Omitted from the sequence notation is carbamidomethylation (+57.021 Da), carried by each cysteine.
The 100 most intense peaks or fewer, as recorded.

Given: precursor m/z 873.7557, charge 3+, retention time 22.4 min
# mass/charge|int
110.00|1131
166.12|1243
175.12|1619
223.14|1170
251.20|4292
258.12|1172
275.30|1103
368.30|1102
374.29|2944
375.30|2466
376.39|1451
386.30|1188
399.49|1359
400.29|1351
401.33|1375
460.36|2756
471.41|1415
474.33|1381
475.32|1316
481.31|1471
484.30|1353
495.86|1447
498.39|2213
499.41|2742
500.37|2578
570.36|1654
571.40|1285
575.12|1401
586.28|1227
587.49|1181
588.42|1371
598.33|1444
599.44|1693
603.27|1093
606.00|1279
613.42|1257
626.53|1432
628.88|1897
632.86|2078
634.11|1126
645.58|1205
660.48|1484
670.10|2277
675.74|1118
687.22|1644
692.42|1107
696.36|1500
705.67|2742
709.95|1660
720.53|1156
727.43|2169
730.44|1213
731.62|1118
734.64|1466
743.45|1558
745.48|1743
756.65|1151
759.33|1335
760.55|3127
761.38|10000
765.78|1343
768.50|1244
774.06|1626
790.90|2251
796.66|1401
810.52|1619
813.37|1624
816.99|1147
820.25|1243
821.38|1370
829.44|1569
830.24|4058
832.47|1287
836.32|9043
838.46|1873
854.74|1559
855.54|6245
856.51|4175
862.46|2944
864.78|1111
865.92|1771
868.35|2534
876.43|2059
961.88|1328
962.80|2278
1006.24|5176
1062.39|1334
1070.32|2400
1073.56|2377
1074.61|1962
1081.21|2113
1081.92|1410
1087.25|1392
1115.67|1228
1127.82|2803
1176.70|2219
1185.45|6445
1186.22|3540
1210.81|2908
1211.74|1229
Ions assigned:
- y1, 175.12
- y4, 460.36
- y8, 862.46
- y11, 1073.56
- y12^2, 606.00
- y14^2, 709.95
- y15^2, 759.33
- y17^2, 838.46
- y19^2, 962.80
- y20^2, 1006.24
- y21^2, 1070.32
- y22^2, 1127.82
- y23^2, 1185.45
- y24^3, 836.32
- b2, 251.20
- b4, 481.31
- b6, 696.36
- b12^2, 670.10
- b13^2, 705.67
- b14^2, 774.06
- y11 isotope, 1074.61
Sequences that fit:
#1 LHDDKSTFTGVHAHGGPSTVDTPSR: 0.98
Modified residues: none; Calculated monoisotopic mass: 2618.2473 Da; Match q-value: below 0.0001; From protein: P25-alpha family protein (TGME49_229930, A0A125YYS6); Residues: 101-125; Observed mass: 2618.245 Da; Residues whose order the peaks leave open: T7-F8, T9-G10, G15-P17, S18-D21, T22-S24

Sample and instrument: The sample under study is from Toxoplasma gondii. Protein digestion was performed with trypsin. Acquisition was done on Orbitrap Eclipse. Expect fragment mass errors of up to 0.5 m/z.